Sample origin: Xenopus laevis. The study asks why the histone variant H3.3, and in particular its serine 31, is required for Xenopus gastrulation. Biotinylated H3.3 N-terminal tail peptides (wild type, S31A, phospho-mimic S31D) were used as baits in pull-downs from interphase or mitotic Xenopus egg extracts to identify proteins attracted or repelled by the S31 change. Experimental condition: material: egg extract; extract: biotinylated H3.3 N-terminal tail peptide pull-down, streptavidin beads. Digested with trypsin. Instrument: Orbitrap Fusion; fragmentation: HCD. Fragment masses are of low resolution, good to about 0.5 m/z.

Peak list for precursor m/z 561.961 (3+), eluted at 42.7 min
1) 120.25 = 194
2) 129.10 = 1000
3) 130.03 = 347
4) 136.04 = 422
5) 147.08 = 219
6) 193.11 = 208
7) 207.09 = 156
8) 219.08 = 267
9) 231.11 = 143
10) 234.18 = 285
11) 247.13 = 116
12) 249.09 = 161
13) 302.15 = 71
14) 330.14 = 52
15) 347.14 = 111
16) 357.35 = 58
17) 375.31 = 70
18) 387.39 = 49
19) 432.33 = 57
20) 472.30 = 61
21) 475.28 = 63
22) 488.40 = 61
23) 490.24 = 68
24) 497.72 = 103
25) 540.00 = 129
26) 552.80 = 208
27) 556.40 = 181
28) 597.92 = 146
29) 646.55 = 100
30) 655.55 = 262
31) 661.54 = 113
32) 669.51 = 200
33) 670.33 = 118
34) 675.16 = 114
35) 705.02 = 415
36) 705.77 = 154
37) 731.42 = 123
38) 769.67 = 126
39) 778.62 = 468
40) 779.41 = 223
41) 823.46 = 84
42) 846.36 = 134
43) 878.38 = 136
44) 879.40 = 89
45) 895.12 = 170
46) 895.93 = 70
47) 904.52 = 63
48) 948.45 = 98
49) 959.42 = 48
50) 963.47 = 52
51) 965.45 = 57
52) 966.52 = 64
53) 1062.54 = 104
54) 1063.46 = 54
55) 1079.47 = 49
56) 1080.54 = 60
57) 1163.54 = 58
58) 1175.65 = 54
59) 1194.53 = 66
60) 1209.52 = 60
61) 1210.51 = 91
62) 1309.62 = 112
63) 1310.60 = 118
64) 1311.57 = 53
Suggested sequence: KFVDDNSFIRDISK [0.99]
Modified residues: none
Elemental formula: C75H118N20O24
Matched intensity: 49%
Bond coverage: 11 of 13
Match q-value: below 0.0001
Neutral mass: 1682.861 Da
Residues the ladder does not order: I9-D11
Peak annotations:
120.25,imm(F)
129.10,y1-H2O
147.08,y1
234.18,y2
330.14,y3-NH3
347.14,y3
375.31,b3
472.30,b4-H2O
490.24,b4
597.92,y10(2+)
655.55,y11(2+)
669.51,b11(2+)
705.02,y12(2+)
731.42,y6
769.67,b13(2+) or y13-H2O(2+)
778.62,y13(2+)
878.38,y7
879.40,y7 isotope
948.45,y8-NH3
965.45,y8
1062.54,y9-NH3
1063.46,y9-NH3 isotope
1079.47,y9
1194.53,y10
1309.62,y11